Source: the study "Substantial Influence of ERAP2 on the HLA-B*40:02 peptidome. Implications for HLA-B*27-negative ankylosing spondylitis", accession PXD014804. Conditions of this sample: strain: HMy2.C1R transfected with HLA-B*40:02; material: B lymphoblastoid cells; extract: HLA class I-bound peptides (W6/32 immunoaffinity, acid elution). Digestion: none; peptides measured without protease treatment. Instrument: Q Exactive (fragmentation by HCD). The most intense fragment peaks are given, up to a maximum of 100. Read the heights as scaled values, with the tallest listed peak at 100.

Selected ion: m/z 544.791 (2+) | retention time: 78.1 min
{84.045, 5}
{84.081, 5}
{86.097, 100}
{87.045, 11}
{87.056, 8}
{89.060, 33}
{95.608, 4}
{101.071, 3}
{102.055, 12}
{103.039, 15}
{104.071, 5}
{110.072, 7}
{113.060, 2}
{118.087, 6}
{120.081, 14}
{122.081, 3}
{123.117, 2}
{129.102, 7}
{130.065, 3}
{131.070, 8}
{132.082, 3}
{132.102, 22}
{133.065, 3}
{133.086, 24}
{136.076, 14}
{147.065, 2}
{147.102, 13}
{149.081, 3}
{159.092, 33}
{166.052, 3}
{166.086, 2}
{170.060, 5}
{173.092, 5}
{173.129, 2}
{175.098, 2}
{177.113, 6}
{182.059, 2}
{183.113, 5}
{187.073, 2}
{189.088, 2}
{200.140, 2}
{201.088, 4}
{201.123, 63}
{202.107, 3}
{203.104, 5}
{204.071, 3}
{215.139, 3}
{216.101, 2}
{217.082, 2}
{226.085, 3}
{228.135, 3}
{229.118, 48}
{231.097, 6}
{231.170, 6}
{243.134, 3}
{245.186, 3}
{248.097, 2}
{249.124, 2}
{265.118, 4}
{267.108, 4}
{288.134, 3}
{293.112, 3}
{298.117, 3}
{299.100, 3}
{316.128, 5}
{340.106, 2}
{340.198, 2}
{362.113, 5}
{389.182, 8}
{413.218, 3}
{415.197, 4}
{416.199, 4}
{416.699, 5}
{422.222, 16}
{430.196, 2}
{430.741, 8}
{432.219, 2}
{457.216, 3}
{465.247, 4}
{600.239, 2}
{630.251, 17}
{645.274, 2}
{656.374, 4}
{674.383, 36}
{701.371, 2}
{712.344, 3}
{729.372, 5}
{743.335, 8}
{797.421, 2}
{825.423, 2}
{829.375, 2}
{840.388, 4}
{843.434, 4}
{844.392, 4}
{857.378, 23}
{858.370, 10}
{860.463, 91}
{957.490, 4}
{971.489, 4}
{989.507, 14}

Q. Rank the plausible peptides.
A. VEWEGRSLL
Posterior probability: 99%
Lower-ranked matches: none close

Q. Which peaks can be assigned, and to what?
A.
ion	m/z
immonium E-H2O	84.045
immonium L/I	86.097
immonium E	102.055
y1	132.102
immonium W	159.092
int EG	187.073
a2	201.123
b2	229.118
y2	245.186
int EW-CO	288.134
int EW-H2O	298.117
int EW	316.128
b3	415.197
y7-NH3++	422.222
y6-H2O	656.374
y6	674.383
y7-NH3	843.434
b7	844.392
y7	860.463
y8-H2O	971.489
y8	989.507

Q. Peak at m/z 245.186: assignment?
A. The identity of the m/z 245.186 peak is y2: the last 2 residues (LL), charge 1+.

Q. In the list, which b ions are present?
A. b2, b3 and b7.